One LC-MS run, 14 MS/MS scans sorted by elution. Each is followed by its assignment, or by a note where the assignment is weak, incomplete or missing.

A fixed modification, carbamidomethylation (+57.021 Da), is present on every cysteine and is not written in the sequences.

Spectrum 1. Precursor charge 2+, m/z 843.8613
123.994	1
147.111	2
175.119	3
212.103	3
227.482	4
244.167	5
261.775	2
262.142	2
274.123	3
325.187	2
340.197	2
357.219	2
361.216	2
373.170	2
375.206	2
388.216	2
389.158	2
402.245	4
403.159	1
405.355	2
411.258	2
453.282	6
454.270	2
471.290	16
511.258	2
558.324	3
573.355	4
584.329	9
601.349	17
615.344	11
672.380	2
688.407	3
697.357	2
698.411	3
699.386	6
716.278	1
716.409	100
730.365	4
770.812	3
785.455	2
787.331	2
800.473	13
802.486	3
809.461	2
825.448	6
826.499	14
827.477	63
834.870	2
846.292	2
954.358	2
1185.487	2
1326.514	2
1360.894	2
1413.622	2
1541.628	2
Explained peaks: {"y1": 147.111, "y2": 262.142, "b2": 274.123, "b3": 403.159, "b13^2": 770.812, "y13^2": 787.331, "prec-H2O^2": 834.870, "b8": 954.358, "y10": 1185.487, "b11": 1326.514, "y12": 1413.622}
Peptide call: LCEVEEGDKEDVDK and a sodium ion in place of a proton (+21.982 Da), position not fixed by the fragments
Estimated probability: 0.40
Could also be: none found
Measured neutral mass: 1685.708 Da

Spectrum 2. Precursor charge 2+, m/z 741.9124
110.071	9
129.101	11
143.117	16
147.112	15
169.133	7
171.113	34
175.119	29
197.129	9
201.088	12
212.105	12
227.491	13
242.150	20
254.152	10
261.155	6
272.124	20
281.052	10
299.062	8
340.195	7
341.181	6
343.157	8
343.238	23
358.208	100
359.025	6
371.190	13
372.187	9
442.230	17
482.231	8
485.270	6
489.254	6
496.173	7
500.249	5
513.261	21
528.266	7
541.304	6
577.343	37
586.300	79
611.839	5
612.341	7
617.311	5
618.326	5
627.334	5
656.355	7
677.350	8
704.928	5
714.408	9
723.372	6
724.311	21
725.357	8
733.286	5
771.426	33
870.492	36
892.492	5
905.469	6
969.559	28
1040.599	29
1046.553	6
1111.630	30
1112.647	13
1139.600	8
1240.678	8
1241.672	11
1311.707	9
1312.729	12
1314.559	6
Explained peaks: {"immonium H": 110.071, "y1-H2O": 129.101, "a2": 143.117, "y1": 147.112, "int. PV-CO": 169.133, "b2": 171.113, "int. PV": 197.129, "int. AE": 201.088, "b3": 242.150, "int. AEA": 272.124, "y3": 343.238, "b4": 371.190, "b5": 442.230, "a6": 485.270, "b6": 513.261, "y5": 577.343, "y12-H2O^2": 611.839, "b7": 612.341, "y13^2": 656.355, "y6": 714.408, "y7": 771.426, "y8": 870.492, "b10": 905.469, "y9": 969.559, "y10": 1040.599, "y11": 1111.630, "b12": 1139.600, "y12": 1240.678, "y12+i": 1241.672, "y13": 1311.707}
Peptide call: AVAEAAVVGHPHPVK selected as M+1
Estimated probability: 0.99
Could also be: none found
Monoisotopic mass: 1480.8150 Da; Explained intensity: 52%; Bonds covered: 11 of 14; Measured neutral mass: 1481.810 Da (M+1 peak)

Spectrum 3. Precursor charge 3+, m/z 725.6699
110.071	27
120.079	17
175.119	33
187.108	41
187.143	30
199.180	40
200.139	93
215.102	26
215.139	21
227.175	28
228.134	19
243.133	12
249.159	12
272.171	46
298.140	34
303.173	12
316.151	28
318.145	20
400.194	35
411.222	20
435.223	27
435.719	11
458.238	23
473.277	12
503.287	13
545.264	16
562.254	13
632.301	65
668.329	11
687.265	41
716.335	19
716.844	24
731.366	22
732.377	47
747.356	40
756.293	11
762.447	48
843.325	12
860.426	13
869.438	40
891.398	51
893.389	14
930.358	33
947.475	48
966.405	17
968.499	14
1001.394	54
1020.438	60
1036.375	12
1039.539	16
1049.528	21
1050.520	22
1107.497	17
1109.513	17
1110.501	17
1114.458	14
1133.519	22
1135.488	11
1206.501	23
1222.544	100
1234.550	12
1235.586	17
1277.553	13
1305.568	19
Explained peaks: {"immonium H": 110.071, "immonium F": 120.079, "y1": 175.119, "y8^2": 435.223, "y5": 473.277, "b4": 562.254, "b6": 716.335, "y7": 732.377, "y8": 869.438, "y9": 968.499, "y10": 1039.539, "b10": 1206.501, "b11": 1305.568}
Peptide call: FREEPGCCVAVHCVAGLGR selected as M+1
Estimated probability: 0.90
Could also be: none found
Monoisotopic mass: 2172.9979 Da; Explained intensity: 18%; Bonds covered: 8 of 18; Measured neutral mass: 2173.988 Da (M+1 peak)

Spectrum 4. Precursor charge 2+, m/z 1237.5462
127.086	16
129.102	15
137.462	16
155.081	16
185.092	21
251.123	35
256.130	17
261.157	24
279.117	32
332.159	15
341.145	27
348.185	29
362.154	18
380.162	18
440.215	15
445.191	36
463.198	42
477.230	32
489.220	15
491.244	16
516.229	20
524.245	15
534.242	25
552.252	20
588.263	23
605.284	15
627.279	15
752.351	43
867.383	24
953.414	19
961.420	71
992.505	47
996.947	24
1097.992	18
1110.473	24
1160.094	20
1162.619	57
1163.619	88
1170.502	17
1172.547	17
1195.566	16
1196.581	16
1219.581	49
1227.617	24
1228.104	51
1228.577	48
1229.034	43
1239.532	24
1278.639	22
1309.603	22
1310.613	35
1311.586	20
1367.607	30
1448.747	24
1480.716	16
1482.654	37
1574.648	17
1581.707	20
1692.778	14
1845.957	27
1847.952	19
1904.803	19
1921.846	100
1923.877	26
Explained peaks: {"y1-H2O": 129.102, "a2": 251.123, "y2": 261.157, "b2": 279.117, "int. PDQ": 341.145, "y3": 348.185, "b3-H2O": 362.154, "b3": 380.162, "int. PDQV": 440.215, "b4-H2O": 463.198, "y4": 477.230, "b5-H2O": 534.242, "b5": 552.252, "y5-NH3": 588.263, "y5": 605.284, "y6": 752.351, "y7": 867.383, "y16^2": 961.420, "y17^2": 996.947, "y19^2": 1097.992, "y9": 1110.473, "y10": 1239.532, "y11": 1367.607, "y12": 1482.654, "y13": 1581.707, "y16-NH3": 1904.803, "y16": 1921.846}
Peptide call: MFTTAPDQVDKENEDFQESNK selected as M+1
Estimated probability: 0.99
Could also be: none found
Monoisotopic mass: 2472.0751 Da; Explained intensity: 45%; Bonds covered: 15 of 20; Taxon: Bos taurus; Measured neutral mass: 2473.078 Da (M+1 peak)

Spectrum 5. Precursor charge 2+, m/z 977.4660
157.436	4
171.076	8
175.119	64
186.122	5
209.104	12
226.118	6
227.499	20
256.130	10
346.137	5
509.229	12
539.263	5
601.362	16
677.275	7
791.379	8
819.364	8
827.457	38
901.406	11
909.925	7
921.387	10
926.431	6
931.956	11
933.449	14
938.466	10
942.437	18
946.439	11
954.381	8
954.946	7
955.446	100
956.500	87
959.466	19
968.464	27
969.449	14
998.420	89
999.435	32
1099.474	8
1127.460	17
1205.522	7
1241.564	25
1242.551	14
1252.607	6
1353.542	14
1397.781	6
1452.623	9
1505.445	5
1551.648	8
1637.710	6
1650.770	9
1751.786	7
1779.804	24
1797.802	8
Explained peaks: {"y1": 175.119, "b3-H2O": 256.130, "y5": 601.362, "y7": 827.457, "y8": 956.500, "prec-H2O^2": 968.464, "b9": 998.420, "b10": 1127.460, "b12": 1353.542, "b13": 1452.623, "b15": 1650.770, "b16": 1779.804}
Peptide call: TTAVCQVTDEPEVVVER plus a sodium ion in place of a proton (+21.982 Da), site not determined
Estimated probability: 0.40
Could also be: none found
Measured neutral mass: 1952.917 Da

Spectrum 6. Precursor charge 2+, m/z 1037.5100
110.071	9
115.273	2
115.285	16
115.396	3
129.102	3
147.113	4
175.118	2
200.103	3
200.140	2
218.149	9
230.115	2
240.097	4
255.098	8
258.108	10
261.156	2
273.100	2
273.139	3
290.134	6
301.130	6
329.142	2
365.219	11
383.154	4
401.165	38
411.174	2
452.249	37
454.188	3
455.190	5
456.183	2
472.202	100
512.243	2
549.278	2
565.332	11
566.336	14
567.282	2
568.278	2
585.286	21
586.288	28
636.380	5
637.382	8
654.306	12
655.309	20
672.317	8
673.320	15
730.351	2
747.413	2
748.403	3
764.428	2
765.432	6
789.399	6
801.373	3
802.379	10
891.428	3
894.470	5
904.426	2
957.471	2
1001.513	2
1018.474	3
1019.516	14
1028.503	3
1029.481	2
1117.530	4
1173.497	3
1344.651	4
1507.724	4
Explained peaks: {"immonium H": 110.071, "y1": 175.118, "b3": 230.115, "b6-H2O": 549.278, "b6": 567.282, "b7": 730.351, "y7": 789.399, "b15^2": 801.373, "y8": 904.426, "b9": 957.471, "y9": 1018.474, "prec-H2O^2": 1028.503, "y10": 1117.530, "y12": 1344.651, "y13": 1507.724}
Peptide call: GATLSHYNIVNN(+0.98)ANMIGQR
Estimated probability: 0.80
Could also be: none found
Measured neutral mass: 2073.005 Da

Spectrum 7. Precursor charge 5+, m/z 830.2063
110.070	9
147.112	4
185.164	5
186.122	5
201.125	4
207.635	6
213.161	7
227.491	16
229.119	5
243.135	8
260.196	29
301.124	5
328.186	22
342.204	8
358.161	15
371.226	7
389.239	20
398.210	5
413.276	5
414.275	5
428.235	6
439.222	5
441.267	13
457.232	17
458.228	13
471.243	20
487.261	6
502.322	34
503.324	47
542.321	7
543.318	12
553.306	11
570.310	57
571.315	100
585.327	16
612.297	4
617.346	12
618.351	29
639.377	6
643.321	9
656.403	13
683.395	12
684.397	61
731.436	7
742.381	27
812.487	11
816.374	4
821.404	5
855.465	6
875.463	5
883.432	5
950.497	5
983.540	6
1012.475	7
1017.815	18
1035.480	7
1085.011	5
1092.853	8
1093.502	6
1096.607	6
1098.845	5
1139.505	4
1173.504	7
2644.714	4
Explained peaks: {"immonium H": 110.070, "y1": 147.112, "b2": 301.124, "y3": 398.210, "b7^2": 428.235, "b11-NH3^2": 617.346, "b5": 643.321, "b6": 742.381, "b7": 855.465, "b15^2": 875.463, "b8": 983.540, "y27^3": 1017.815, "y18^2": 1035.480, "y19^2": 1085.011, "b9": 1096.607, "y10": 1173.504}
Peptide call: HYQTLVIQLPGHPQHQTVTTTEITHLGTCQDVN(+0.98)HNK
Estimated probability: 0.75
Could also be: HYQTLVIQLPGHPQHQTVTTTEITHLGTCQDVNHN(+0.98)K (0.10)
Taxon: Bos taurus; Measured neutral mass: 4145.995 Da

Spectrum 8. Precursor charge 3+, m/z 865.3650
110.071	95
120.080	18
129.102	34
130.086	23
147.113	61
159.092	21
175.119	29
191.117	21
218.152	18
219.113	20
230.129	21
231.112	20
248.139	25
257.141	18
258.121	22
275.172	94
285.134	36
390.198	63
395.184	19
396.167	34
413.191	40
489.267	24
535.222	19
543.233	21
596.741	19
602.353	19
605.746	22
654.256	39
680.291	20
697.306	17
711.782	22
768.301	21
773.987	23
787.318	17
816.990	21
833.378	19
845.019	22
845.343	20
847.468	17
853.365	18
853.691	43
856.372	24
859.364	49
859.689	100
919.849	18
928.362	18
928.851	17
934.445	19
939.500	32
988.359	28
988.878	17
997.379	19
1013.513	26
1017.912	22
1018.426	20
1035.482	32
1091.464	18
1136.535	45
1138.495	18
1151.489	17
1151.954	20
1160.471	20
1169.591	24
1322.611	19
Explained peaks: {"immonium H": 110.071, "immonium F": 120.080, "y1-H2O": 129.102, "y1-NH3": 130.086, "y1": 147.113, "immonium W": 159.092, "y2": 218.152, "a2": 248.139, "int. FH-CO": 257.141, "b2-H2O": 258.121, "y3": 275.172, "int. FH": 285.134, "y4": 390.198, "b3-H2O": 395.184, "b3-NH3": 396.167, "b3": 413.191, "y5": 489.267, "b4-NH3": 543.233, "y6": 602.353, "b10^2": 654.256, "b5-NH3": 680.291, "b11^2": 711.782, "prec-H2O^3": 859.364, "prec-NH3^3": 859.689, "b15-NH3^2": 919.849, "b15^2": 928.362, "b16-NH3^2": 988.359, "y18^2": 1017.912, "b8-H2O": 1035.482, "y19^2": 1091.464, "b9-H2O": 1136.535, "y20-NH3^2": 1151.489, "b19-NH3^2": 1151.954, "b19^2": 1160.471}
Peptide call: QFHFHWGITDDCGSEHLVDGAK with a calcium ion in place of two protons (+37.947 Da); the site is not settled
Estimated probability: 0.90
Could also be: none found
Measured neutral mass: 2593.073 Da

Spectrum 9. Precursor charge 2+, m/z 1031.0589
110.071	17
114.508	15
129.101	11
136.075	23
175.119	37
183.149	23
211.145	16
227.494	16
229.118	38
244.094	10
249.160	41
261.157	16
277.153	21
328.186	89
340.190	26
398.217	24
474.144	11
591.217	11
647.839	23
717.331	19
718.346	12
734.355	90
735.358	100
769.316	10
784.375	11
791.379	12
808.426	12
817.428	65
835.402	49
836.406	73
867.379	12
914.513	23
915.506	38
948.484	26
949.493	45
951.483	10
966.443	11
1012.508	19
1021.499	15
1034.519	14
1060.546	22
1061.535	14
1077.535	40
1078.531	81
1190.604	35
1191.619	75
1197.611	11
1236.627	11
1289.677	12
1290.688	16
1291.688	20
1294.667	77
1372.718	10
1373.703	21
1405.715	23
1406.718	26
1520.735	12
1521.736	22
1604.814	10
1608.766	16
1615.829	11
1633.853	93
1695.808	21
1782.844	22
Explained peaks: {"immonium H": 110.071, "y1-H2O": 129.101, "b2": 229.118, "y3": 261.157, "b3": 328.186, "y4": 398.217, "y12^2": 647.839, "y15-H2O^2": 808.426, "y15^2": 817.428, "b18-H2O^2": 948.484, "y10": 1060.546, "y11": 1197.611, "y12": 1294.667, "y13-H2O": 1405.715, "y13-H2O+i": 1406.718, "y15-H2O": 1615.829, "y15": 1633.853}
Peptide call: IDVVPIEPHTMFLGIHGGK selected as M+1
Estimated probability: 0.90
Could also be: none found
Monoisotopic mass: 2059.0925 Da; Explained intensity: 32%; Bonds covered: 8 of 18; Taxon: Bos taurus; Measured neutral mass: 2060.103 Da (M+1 peak)

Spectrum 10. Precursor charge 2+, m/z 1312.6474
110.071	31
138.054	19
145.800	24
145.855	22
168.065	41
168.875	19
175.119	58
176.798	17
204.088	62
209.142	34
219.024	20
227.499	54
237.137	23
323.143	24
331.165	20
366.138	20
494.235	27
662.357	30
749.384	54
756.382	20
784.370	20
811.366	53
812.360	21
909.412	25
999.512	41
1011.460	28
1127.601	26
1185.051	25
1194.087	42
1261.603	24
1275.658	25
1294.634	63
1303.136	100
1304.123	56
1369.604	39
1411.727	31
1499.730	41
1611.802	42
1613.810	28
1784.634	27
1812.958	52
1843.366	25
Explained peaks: {"immonium H": 110.071, "y1": 175.119, "a2": 209.142, "b2": 237.137, "b4": 494.235, "y6": 662.357, "y7": 749.384, "b7": 811.366, "y9": 999.512, "b9": 1011.460, "y21-H2O^2": 1185.051, "y21^2": 1194.087, "y11": 1275.658, "prec-H2O^2": 1303.136, "y13": 1499.730, "y16": 1812.958}
Peptide call: HVQETTDSILSHFQ(+0.98)HLSSSLAER selected as M+1
Estimated probability: 0.80
Could also be: HVQETTDSILSHFQHLSSSLAER selected as M+2 (0.05)
Taxon: Bos taurus; Measured neutral mass: 2623.280 Da (M+1 peak)

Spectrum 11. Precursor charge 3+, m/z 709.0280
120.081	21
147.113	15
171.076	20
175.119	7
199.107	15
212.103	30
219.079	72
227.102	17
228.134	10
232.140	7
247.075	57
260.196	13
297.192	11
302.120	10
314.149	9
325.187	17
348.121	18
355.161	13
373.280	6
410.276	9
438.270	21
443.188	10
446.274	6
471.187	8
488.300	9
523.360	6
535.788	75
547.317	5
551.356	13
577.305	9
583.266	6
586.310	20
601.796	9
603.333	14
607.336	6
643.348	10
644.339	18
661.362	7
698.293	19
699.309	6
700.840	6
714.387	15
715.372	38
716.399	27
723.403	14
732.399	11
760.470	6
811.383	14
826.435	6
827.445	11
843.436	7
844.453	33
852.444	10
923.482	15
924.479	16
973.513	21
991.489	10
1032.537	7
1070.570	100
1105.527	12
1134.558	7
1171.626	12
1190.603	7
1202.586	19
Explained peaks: no ion series assigned
Peptide call: unknown
Measured neutral mass: 2124.062 Da

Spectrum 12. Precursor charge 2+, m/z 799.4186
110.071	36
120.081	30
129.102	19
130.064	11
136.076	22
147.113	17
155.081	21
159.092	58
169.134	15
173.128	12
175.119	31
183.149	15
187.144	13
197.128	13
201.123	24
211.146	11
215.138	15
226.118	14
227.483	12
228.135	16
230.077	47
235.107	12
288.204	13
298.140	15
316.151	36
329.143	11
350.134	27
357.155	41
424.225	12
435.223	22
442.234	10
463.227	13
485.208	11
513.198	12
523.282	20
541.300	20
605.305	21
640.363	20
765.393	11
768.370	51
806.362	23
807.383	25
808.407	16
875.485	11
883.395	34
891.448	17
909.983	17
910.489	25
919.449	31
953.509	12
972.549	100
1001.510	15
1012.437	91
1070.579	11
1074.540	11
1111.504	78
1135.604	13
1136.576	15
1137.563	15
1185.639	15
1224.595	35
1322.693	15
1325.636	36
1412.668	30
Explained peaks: {"immonium F": 120.081, "y1-H2O": 129.102, "immonium Y": 136.076, "y1": 147.113, "immonium W": 159.092, "a2": 173.128, "b2": 201.123, "b3-H2O": 298.140, "b3": 316.151, "int. SDF": 350.134, "int. SDFY": 513.198, "int. PGSVTV": 541.300, "y9": 972.549, "y10": 1135.604}
Peptide call: ISDFYPGSVTVVWK
Estimated probability: 0.90
Could also be: none found
Monoisotopic mass: 1596.8188 Da; Explained intensity: 27%; Bonds covered: 5 of 13; Measured neutral mass: 1596.823 Da

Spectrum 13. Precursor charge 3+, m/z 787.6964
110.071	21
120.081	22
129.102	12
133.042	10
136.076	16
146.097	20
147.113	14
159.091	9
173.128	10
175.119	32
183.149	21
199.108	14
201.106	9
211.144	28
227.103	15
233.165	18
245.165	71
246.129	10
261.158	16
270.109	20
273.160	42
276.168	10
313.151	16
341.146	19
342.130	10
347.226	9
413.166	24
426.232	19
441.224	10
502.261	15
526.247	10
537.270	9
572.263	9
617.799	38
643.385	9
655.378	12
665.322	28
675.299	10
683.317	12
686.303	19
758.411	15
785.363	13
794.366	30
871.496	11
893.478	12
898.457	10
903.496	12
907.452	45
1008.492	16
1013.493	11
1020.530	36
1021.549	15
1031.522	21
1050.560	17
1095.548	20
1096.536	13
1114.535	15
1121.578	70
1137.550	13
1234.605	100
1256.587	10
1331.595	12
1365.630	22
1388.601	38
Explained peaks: {"immonium H": 110.071, "immonium F": 120.081, "immonium C(cam)": 133.042, "y1": 175.119, "a2": 245.165, "b2": 273.160, "y3": 441.224, "y4": 572.263, "y5": 686.303, "y6": 785.363, "y7": 898.457, "y8": 1013.493, "y9-H2O": 1096.536, "y9": 1114.535, "y11": 1331.595, "y12": 1388.601}
Peptide call: (+26.02)-VFIGQECIGGCTDLVNMHER
Estimated probability: 0.85
Could also be: none found
Monoisotopic mass: 2360.0712 Da; Explained intensity: 27%; Bonds covered: 11 of 19; Measured neutral mass: 2360.067 Da

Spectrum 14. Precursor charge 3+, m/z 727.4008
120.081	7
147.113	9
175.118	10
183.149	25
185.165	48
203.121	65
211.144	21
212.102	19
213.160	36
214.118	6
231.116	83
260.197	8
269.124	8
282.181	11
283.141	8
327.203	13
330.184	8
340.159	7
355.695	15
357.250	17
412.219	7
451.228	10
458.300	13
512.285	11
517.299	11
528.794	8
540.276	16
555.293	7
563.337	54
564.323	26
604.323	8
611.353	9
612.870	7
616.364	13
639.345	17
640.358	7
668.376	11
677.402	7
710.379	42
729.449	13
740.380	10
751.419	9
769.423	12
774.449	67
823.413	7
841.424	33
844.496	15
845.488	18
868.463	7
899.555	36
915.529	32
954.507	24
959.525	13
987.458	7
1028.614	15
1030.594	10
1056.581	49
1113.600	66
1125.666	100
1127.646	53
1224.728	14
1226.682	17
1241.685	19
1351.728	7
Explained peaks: {"immonium F": 120.081, "y1": 175.118, "int. GGV": 214.118, "int. GPN": 269.124, "int. APL": 282.181, "int. PNA": 283.141, "int. VGAV": 327.203, "int. GPNA": 340.159, "b5": 412.219, "y3": 451.228, "a7": 512.285, "y9^2": 528.794, "b7": 540.276, "a8": 611.353, "b8": 639.345, "y5": 677.402, "b9": 710.379, "y6": 774.449, "b10-H2O": 823.413, "b10": 841.424, "y7": 845.488, "b11": 954.507, "y8": 959.525, "y9": 1056.581, "y10": 1113.600, "y11": 1226.682}
Peptide call: PTGGVGAVAMLIGPNAPLIFER
Estimated probability: 0.99
Could also be: none found
Monoisotopic mass: 2179.1823 Da; Explained intensity: 36%; Bonds covered: 14 of 21; Taxon: Bos taurus; Measured neutral mass: 2179.181 Da

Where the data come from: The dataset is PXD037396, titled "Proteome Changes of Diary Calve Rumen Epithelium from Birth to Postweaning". Material from Bos taurus was analysed. Recorded for this sample: strain: Holstein; material: rumen epithelium. Enzyme: trypsin. Data were collected with HCD fragmentation on Q Exactive HF.